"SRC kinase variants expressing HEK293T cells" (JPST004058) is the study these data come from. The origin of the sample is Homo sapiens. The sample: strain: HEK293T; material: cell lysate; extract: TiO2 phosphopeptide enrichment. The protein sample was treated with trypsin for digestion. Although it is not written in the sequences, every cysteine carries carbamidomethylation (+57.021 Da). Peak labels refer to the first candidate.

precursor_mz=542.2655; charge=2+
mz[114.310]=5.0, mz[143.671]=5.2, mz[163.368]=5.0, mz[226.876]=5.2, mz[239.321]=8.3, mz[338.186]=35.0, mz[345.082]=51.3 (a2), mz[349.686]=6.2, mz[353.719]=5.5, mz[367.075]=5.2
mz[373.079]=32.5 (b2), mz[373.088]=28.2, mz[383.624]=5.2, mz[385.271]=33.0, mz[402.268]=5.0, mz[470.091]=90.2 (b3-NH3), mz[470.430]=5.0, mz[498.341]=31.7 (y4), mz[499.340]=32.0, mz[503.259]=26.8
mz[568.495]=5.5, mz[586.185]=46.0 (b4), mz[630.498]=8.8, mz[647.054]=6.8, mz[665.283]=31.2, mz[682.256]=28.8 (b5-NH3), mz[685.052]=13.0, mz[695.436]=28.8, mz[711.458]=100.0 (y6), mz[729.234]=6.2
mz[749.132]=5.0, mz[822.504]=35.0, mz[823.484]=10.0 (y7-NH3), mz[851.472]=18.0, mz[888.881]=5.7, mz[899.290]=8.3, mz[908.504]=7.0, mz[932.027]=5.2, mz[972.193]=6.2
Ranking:
1) Y[+79.9663]ENVIIPR (fair, 75%)
Observed mass: 1082.516 Da